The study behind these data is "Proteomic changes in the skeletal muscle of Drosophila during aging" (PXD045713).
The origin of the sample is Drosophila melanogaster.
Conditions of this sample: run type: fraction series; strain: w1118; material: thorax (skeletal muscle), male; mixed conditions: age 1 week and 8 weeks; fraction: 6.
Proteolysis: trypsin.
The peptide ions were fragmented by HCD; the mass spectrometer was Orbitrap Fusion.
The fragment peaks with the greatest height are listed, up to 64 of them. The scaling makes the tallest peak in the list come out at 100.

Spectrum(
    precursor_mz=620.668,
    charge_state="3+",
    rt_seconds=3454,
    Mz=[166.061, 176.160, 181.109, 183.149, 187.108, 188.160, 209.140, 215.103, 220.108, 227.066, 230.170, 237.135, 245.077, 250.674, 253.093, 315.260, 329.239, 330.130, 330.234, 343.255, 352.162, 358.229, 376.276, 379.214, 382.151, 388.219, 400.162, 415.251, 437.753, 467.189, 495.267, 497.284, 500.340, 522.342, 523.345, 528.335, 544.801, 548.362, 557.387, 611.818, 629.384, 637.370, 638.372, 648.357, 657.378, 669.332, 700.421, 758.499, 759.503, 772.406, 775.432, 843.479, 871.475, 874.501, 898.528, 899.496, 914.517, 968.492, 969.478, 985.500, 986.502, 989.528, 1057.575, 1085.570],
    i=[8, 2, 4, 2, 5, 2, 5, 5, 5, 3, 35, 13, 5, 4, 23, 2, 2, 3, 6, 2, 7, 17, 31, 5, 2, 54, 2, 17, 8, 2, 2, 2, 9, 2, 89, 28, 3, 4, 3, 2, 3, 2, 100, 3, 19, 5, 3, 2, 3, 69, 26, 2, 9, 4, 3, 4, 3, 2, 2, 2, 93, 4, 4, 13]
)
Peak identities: 376.28 -> y1; 523.35 -> y2; 638.37 -> y3; 775.43 -> y4; 388.22 -> y4^2; 874.50 -> y5; 437.75 -> y5^2; 989.53 -> y6; 495.27 -> y6^2; 544.80 -> y7^2; 358.23 -> b1; 415.25 -> b2; 528.34 -> b3; 657.38 -> b4; 772.41 -> b5; 871.48 -> b6; 986.50 -> b7; 1085.57 -> b8; 611.82 -> b9^2; 669.33 -> b10^2; 379.21 -> y4-18^2; 968.49 -> b7-18; 969.48 -> b7-17; 330.23 -> a1; 500.34 -> a3; 629.38 -> a4; 843.48 -> a6; 1057.58 -> a8; 187.11 -> int DV-28; 209.14 -> int VH-28; 215.10 -> int DV; 227.07 -> int ED-18; 237.14 -> int VH; 245.08 -> int ED; 253.09 -> int HD; 330.13 -> int DVD; 352.16 -> int DVH; 400.16 -> int HDF; 467.19 -> int DVHD; 230.17 -> whole tag
Possible peptides:
1. (+229.16)-QGIEDVDVHDFK(+229.16), 0.99
PTMs: a TMT 6/10/11-plex tag on the N-terminus and a TMT 6/10/11-plex tag on K12; Theoretical neutral mass: 1858.9831 Da; Explained intensity: 91%; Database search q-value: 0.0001; Taxon: Drosophila melanogaster; Precursor neutral mass: 1858.982 Da; Residues the ladder does not order: none